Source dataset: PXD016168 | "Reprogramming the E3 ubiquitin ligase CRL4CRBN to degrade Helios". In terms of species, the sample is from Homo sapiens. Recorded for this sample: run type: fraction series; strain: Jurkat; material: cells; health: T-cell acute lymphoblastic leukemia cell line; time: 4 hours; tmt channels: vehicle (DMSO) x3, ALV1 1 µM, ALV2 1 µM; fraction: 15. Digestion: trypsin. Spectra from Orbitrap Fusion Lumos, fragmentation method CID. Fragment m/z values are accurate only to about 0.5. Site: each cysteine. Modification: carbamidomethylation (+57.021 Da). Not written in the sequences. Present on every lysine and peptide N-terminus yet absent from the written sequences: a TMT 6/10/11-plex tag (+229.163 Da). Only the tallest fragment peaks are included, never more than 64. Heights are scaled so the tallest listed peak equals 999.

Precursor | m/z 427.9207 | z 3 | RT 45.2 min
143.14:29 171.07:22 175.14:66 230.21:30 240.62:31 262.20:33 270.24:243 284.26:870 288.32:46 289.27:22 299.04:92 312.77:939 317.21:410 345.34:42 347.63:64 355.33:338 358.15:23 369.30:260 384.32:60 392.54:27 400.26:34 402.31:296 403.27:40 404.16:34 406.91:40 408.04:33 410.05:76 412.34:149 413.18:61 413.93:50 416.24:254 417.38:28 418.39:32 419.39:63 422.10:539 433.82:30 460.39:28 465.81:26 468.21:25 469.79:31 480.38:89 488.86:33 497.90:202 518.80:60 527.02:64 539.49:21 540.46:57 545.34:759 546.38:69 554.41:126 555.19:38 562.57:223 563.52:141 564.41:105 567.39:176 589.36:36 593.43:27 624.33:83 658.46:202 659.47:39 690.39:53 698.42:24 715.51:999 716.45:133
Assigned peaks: {"y(1)": 175.14, "y(2)-H2O": 270.24, "b(3)++": 284.26, "y(2)": 288.32, "b(4)++": 312.77, "b(1)": 317.21, "b(5)++": 369.30, "a(2)": 402.31, "b(2)-H2O": 412.34, "y(3)": 416.24, "y(3) 13C": 417.38, "prec-H2O+++": 422.10, "b(6)++": 433.82, "b(7)++": 497.90, "y(4)": 545.34, "y(4) 13C": 546.38, "b(8)++": 554.41, "b(3)": 567.39, "b(4)": 624.33, "y(5)": 658.46, "y(5) 13C": 659.47, "y(6)": 715.51, "y(6) 13C": 716.45}
Plausible peptides:
1. SLHGLEQLR, confident, 99%
PTMs: only the fixed ones
Formula: C53[13C]4H97N16[15N]O16
Theoretical neutral mass: 1280.7404 Da
Precursor error: -0.1 ppm
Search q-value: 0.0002
Protein's organism: Homo sapiens